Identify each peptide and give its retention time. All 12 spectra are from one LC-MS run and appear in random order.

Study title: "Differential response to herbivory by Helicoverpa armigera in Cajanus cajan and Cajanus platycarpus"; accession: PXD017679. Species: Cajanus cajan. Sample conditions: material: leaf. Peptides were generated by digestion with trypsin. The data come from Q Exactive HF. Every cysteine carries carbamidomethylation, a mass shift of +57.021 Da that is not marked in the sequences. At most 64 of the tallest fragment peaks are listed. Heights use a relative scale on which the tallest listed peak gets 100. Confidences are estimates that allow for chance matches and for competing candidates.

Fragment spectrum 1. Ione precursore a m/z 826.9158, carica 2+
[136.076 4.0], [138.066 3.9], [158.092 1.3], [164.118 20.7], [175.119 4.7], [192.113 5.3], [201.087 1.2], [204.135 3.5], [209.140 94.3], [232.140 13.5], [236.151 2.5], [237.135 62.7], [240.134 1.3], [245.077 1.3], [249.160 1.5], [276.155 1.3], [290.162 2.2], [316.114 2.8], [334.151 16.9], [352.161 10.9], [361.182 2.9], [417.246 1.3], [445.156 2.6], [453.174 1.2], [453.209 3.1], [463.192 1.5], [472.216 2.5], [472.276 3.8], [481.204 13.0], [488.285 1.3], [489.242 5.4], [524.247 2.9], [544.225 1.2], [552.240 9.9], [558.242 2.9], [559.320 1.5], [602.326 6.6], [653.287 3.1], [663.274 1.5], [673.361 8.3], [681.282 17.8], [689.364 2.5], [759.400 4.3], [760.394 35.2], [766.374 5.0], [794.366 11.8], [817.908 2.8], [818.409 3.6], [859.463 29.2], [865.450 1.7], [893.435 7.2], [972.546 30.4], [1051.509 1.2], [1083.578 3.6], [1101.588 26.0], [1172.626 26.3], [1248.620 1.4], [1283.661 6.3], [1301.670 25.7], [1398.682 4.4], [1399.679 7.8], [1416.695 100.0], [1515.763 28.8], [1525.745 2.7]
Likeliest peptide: HVDEAELVSALQEGR (confidence 0.99)
Ions assigned:
158.092 → y1-NH3
175.119 → y1
201.087 → int. EA
209.140 → a2
232.140 → y2
237.135 → b2
245.077 → int. DE
316.114 → int. DEA
334.151 → b3-H2O
352.161 → b3
361.182 → y3
445.156 → int. DEAE
453.209 → a4
463.192 → b4-H2O
472.216 → y4-NH3
481.204 → b4
489.242 → y4
524.247 → a5
552.240 → b5
602.326 → y5
653.287 → a6
663.274 → b6-H2O
673.361 → y6
681.282 → b6
760.394 → y7
766.374 → a7
794.366 → b7
817.908 → parent-H2O++
818.409 → parent-NH3++
859.463 → y8
893.435 → b8
972.546 → y9
1051.509 → b10
1083.578 → y10-H2O
1101.588 → y10
1172.626 → y11
1283.661 → y12-H2O
1301.670 → y12
1398.682 → y13-H2O
1399.679 → y13-NH3
1416.695 → y13
1515.763 → y14
tR = 69.0 min

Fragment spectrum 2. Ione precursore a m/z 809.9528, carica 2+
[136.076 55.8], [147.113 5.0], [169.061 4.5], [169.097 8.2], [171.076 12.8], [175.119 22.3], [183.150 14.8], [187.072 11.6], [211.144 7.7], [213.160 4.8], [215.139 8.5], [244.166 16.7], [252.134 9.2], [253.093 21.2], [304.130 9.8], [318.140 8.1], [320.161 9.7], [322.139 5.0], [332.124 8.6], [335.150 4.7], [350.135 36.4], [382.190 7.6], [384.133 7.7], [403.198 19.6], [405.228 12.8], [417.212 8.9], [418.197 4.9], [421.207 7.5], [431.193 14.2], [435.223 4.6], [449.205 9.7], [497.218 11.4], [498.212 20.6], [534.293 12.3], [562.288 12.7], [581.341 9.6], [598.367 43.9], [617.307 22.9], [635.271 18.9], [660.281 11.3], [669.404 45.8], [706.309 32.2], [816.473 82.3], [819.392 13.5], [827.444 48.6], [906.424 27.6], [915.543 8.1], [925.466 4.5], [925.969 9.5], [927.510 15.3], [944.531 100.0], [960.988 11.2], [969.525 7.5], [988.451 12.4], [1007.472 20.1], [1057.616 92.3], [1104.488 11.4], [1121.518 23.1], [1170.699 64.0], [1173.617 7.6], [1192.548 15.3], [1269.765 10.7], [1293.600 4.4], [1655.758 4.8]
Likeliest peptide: EGYVLLQFAPAVGVR (confidence 0.99)
Ions assigned:
136.076 → imm. Y
169.061 → b2-H2O
169.097 → int. AP
175.119 → y1
187.072 → b2
213.160 → int. VL
320.161 → int. GYV
322.139 → a3
332.124 → b3-H2O
350.135 → b3
421.207 → a4
431.193 → b4-H2O
449.205 → b4
534.293 → a5
562.288 → b5
581.341 → y6-NH3
598.367 → y6
669.404 → y7
816.473 → y8
927.510 → y9-NH3
944.531 → y9
1057.616 → y10
1170.699 → y11
1269.765 → y12
tR = 101.5 min

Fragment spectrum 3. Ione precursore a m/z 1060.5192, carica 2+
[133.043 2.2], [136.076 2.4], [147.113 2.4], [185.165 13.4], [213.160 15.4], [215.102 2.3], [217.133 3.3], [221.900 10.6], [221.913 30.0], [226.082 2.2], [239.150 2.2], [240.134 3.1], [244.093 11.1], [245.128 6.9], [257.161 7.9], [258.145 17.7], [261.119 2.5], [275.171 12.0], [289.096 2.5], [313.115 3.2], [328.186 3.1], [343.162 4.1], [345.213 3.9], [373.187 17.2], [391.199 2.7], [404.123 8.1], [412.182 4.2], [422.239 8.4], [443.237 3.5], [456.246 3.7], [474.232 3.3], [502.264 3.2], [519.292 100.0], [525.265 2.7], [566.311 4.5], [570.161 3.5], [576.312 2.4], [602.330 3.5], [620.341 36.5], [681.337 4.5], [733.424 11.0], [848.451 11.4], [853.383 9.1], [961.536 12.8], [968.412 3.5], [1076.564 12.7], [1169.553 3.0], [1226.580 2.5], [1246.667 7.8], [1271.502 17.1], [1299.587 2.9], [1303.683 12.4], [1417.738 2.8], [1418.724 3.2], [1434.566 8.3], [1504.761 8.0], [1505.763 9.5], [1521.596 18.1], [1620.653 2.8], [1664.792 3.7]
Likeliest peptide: IVDQCSNGGLDLDITPFQK (confidence 0.99)
Ions assigned:
133.043 → imm. C(cam)
147.113 → y1
185.165 → a2
213.160 → b2
215.102 → int. VD
217.133 → int. PF-CO
244.093 → int. DQ
245.128 → int. PF
257.161 → y2-H2O
258.145 → y2-NH3
275.171 → y2
289.096 → int. QC
328.186 → b3
343.162 → int. VDQ
373.187 → int. PFQ
404.123 → int. DQC
422.239 → y3
456.246 → b4
474.232 → int. TPFQ
502.264 → y4-NH3
519.292 → y4
602.330 → y5-H2O
620.341 → y5
733.424 → y6
848.451 → y7
961.536 → y8
1076.564 → y9
1246.667 → y11
1303.683 → y12
1417.738 → y13
1504.761 → y14
1505.763 → y14 isotope
1664.792 → y15
tR = 87.4 min

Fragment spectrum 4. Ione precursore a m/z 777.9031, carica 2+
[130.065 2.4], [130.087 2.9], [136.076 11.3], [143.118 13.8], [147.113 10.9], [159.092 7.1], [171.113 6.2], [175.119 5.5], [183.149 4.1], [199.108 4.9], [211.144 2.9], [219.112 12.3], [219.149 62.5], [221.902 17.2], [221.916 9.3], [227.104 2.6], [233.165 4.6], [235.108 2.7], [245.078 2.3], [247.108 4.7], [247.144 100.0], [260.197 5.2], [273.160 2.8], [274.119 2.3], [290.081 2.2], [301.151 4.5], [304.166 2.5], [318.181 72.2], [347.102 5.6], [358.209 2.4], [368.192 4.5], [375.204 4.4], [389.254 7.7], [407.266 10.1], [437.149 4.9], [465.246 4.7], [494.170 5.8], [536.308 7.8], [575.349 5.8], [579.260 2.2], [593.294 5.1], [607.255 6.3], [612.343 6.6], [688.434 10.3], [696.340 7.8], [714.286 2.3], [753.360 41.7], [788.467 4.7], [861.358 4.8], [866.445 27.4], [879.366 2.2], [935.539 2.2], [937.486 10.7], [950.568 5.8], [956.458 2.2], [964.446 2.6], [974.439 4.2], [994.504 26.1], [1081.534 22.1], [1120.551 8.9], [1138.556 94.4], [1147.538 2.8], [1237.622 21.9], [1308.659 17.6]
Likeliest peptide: VFAVGSGALGCEFLK (confidence 0.99)
Ions assigned:
130.087 → y1-NH3
143.118 → int. AV-CO
147.113 → y1
171.113 → int. AV
219.112 → int. FA
219.149 → a2
247.144 → b2
260.197 → y2
290.081 → int. CE
301.151 → int. VGSG
318.181 → b3
347.102 → int. GCE
375.204 → int. FAVG
389.254 → y3-H2O
407.266 → y3
437.149 → int. CEF
494.170 → int. GCEF
536.308 → y4
696.340 → y5
753.360 → y6
866.445 → y7
937.486 → y8
994.504 → y9
1081.534 → y10
1120.551 → y11-H2O
1138.556 → y11
1237.622 → y12
1308.659 → y13
tR = 88.9 min

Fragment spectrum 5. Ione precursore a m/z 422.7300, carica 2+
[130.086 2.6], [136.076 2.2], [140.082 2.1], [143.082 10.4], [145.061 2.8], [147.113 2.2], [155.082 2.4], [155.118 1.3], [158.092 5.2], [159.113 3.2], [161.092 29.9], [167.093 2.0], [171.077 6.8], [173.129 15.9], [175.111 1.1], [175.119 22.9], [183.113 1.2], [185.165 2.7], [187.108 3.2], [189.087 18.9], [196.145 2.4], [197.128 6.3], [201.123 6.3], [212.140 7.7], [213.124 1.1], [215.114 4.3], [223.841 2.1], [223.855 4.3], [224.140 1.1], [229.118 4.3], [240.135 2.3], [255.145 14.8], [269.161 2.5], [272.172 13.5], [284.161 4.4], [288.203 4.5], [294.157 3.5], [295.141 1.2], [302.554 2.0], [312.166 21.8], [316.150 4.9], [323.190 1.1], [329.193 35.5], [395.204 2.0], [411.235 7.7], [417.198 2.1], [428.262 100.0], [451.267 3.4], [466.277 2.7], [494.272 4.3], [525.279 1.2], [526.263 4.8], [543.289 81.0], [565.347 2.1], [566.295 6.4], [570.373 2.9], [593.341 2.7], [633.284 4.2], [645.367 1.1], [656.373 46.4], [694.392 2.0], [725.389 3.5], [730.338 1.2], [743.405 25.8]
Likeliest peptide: TSIDVGPR (confidence 0.99)
Ions assigned:
155.082 → int. GP
158.092 → y1-NH3
161.092 → a2
171.077 → b2-H2O
173.129 → int. SI-CO
175.119 → y1
183.113 → int. SI-H2O
189.087 → b2
201.123 → int. SI
229.118 → int. ID
255.145 → y2-NH3
272.172 → y2
284.161 → b3-H2O
312.166 → y3-NH3
316.150 → int. SID
329.193 → y3
411.235 → y4-NH3
417.198 → b4
428.262 → y4
525.279 → y5-H2O
526.263 → y5-NH3
543.289 → y5
656.373 → y6
725.389 → y7-H2O
743.405 → y7
tR = 36.8 min

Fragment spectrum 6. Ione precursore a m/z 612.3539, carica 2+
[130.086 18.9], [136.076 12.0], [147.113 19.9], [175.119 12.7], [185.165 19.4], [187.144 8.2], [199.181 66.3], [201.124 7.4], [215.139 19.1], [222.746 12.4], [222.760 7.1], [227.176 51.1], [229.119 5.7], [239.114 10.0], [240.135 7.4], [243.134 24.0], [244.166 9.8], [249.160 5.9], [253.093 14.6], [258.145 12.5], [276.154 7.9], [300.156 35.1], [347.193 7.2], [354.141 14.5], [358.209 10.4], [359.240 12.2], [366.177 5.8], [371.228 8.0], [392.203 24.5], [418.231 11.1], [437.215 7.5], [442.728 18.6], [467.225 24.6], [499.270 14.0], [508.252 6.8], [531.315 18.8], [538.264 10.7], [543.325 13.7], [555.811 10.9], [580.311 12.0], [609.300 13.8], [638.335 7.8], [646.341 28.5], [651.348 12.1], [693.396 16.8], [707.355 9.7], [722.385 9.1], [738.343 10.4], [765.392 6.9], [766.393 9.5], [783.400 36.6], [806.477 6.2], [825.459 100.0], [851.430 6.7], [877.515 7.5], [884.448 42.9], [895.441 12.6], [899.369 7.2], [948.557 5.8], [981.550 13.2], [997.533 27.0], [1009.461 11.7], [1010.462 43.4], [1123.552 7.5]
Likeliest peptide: LLLTHDIAAEK (confidence 0.99)
Ions assigned:
130.086 → y1-NH3
147.113 → y1
187.144 → int. LT-CO
199.181 → a2
201.124 → int. DI-CO
215.139 → int. LT
227.176 → b2
229.119 → int. DI
239.114 → int. TH
253.093 → int. HD
258.145 → y2-H2O
276.154 → y2
347.193 → y3
354.141 → int. THD
366.177 → int. HDI
392.203 → y7++
418.231 → y4
437.215 → int. HDIA
442.728 → y8++
467.225 → int. LTHD
499.270 → y9++
531.315 → y5
555.811 → y10++
646.341 → y6
693.396 → b6
765.392 → y7-H2O
783.400 → y7
806.477 → b7
877.515 → b8
884.448 → y8
948.557 → b9
997.533 → y9
Apparently also in the isolation window: LEGVPGQPGLTR, 2+, precursor 612.34. Ions: y1 175.119, b2 243.134, b3 300.156, y5 543.325, y8 825.459, y10 981.550
tR = 52.1 min

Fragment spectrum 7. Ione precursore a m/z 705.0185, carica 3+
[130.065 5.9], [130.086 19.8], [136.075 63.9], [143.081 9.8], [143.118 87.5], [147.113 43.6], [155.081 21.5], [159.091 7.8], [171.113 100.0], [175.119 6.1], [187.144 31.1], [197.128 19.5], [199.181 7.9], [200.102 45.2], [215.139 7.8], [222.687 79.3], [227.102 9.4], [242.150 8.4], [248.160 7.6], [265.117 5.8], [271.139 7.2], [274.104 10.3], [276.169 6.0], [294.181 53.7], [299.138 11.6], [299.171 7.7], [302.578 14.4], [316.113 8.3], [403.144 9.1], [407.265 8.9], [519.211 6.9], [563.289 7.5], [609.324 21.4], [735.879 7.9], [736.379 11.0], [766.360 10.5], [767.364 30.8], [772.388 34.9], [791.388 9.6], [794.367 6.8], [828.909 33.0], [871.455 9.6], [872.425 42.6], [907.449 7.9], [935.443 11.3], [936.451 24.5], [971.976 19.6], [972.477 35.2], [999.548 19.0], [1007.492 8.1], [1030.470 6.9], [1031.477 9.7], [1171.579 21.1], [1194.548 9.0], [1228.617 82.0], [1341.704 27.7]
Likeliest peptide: VAAGASGEELGGDKVYSDIFK (confidence 0.99)
Ions assigned:
130.086 → y1-NH3
136.075 → imm. Y
143.081 → int. AA
143.118 → a2
147.113 → y1
171.113 → b2
200.102 → int. AAG
242.150 → b3
271.139 → int. AAGA
274.104 → int. SGE
276.169 → y2-H2O
294.181 → y2
299.171 → b4
316.113 → int. GEE
403.144 → int. SGEE
407.265 → y3
609.324 → y5
735.879 → y13++
736.379 → y13++ isotope
772.388 → y6
791.388 → y14-H2O++
828.909 → y15++
871.455 → y7
872.425 → y16++
936.451 → y18++
971.976 → y19++
972.477 → y19++ isotope
999.548 → y8
1007.492 → y20++
1228.617 → y11
1341.704 → y12
tR = 73.9 min

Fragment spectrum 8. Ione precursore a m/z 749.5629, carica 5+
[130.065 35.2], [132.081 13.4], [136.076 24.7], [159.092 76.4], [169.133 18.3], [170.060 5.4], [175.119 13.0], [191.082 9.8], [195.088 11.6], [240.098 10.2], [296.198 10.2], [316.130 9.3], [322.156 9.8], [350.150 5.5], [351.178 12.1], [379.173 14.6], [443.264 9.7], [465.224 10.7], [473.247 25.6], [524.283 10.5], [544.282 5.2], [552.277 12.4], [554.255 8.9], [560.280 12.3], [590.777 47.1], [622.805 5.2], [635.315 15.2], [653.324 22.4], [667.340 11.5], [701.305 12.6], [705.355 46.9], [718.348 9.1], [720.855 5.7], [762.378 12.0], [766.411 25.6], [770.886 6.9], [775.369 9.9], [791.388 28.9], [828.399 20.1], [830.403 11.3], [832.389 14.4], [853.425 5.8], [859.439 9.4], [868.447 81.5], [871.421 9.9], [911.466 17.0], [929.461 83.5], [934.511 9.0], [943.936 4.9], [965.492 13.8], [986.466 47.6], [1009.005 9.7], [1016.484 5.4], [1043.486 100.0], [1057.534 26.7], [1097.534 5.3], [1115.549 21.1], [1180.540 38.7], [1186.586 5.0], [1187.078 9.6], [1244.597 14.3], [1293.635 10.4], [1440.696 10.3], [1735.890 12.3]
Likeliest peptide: VSDLHTIYWEQSGNPSGHPVVFIHGGPGGGTSPSNR (confidence 0.99)
Ions assigned:
136.076 → imm. Y
159.092 → imm. W
175.119 → y1
195.088 → int. GH
296.198 → int. PVV
316.130 → int. WE
322.156 → int. YW-CO
350.150 → int. YW
379.173 → int. PSGH
443.264 → int. PVVF
465.224 → y10++
473.247 → y4
524.283 → a5
552.277 → b5
560.280 → y5
590.777 → y13++
622.805 → b10++
635.315 → b6-H2O
653.324 → b6
705.355 → y22+++
718.348 → y7
720.855 → y15++
762.378 → y24+++
766.411 → b7
775.369 → y8
791.388 → y25+++
832.389 → y9
859.439 → y18-H2O++
868.447 → y18++
911.466 → b8-H2O
965.492 → y20++
986.466 → y11
1009.005 → y21++
1043.486 → y12
1057.534 → y22++
1097.534 → b9-H2O
1115.549 → b9
1180.540 → y13
1186.586 → y25++
1187.078 → y25++ isotope
1244.597 → b10
1293.635 → y14
1440.696 → y15
1735.890 → y18
tR = 71.1 min

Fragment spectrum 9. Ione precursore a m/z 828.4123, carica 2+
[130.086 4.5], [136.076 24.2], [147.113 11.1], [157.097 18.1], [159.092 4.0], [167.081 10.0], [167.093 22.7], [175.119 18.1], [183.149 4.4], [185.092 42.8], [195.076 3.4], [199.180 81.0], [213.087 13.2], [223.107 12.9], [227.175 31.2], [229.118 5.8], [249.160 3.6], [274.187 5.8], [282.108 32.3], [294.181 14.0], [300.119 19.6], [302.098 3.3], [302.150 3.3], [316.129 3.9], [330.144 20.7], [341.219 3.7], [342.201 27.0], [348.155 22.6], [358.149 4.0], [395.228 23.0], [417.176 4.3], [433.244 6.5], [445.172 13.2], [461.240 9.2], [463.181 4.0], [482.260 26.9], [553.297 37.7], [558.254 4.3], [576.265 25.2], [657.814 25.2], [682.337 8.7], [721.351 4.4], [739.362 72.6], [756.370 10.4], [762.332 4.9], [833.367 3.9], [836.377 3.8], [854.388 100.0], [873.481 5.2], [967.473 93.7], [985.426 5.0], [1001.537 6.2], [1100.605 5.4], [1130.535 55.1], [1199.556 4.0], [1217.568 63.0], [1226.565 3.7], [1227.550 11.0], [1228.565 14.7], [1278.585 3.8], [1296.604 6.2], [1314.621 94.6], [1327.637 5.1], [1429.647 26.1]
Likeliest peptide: ILDPSYLDGEASTFK (confidence 0.99)
Ions assigned:
130.086 → y1-NH3
136.076 → imm. Y
147.113 → y1
157.097 → int. PS-CO
167.081 → int. PS-H2O
185.092 → int. PS
199.180 → a2
213.087 → int. DP
227.175 → b2
229.118 → int. LD
282.108 → int. DPS-H2O
294.181 → y2
300.119 → int. DPS
302.098 → int. DGE
330.144 → int. PSY-H2O
342.201 → b3
348.155 → int. PSY
395.228 → y3
461.240 → int. PSYL
463.181 → int. DPSY
482.260 → y4
553.297 → y5
576.265 → int. PSYLD
657.814 → y12++
682.337 → y6
721.351 → y7-H2O
739.362 → y7
836.377 → y8-H2O
854.388 → y8
967.473 → y9
1130.535 → y10
1199.556 → y11-H2O
1217.568 → y11
1296.604 → y12-H2O
1314.621 → y12
1429.647 → y13
tR = 78.5 min

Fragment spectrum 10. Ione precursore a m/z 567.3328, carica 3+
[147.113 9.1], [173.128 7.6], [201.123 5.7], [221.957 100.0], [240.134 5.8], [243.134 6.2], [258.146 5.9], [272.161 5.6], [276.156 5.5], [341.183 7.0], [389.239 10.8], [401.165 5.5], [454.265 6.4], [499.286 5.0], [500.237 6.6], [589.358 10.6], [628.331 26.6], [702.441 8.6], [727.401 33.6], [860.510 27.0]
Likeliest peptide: KVAAEEVLSALSIIEK (confidence 0.99)
Ions assigned:
147.113 → y1
173.128 → int. LS-CO
201.123 → int. LS
243.134 → int. IE
258.146 → y2-H2O
272.161 → int. LSA
276.156 → y2
389.239 → y3
401.165 → int. AAEE
499.286 → b5
589.358 → y5
628.331 → b6
702.441 → y6
727.401 → b7
860.510 → y8
tR = 102.0 min

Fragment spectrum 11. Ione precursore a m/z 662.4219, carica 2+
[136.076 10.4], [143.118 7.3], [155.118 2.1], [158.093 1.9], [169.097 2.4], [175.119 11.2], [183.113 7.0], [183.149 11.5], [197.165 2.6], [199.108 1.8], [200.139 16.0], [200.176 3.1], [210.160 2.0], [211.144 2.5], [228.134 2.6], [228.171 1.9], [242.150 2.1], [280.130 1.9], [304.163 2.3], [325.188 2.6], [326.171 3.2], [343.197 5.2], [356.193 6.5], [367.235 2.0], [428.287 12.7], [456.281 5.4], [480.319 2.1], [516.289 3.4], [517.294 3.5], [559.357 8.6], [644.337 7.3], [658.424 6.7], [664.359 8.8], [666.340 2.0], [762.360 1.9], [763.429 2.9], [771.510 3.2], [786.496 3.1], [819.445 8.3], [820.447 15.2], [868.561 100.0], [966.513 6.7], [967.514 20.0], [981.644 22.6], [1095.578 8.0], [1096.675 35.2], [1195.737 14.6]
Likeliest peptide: KVDLPLVGIITR (confidence 0.99)
Ions assigned:
158.093 → y1-NH3
175.119 → y1
200.176 → a2
210.160 → b2-H2O
211.144 → b2-NH3
228.171 → b2
325.188 → b3-H2O
326.171 → b3-NH3
343.197 → b3
367.235 → int. PLVG
428.287 → a4
456.281 → b4
480.319 → int. PLVGI
559.357 → y5
658.424 → y6
771.510 → y7
868.561 → y8
981.644 → y9
1096.675 → y10
1195.737 → y11
tR = 92.0 min

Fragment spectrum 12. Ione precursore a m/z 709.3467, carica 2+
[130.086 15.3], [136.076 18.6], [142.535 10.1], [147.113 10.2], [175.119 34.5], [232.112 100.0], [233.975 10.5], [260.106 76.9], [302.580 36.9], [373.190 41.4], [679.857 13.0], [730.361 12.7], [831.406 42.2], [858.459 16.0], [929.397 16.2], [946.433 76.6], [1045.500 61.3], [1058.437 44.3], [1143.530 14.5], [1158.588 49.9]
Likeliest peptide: CVIVDTQAAGNNR (confidence 0.99)
Ions assigned:
175.119 → y1
232.112 → a2
260.106 → b2
373.190 → b3
730.361 → y7
831.406 → y8
946.433 → y9
1045.500 → y10
1158.588 → y11
tR = 39.0 min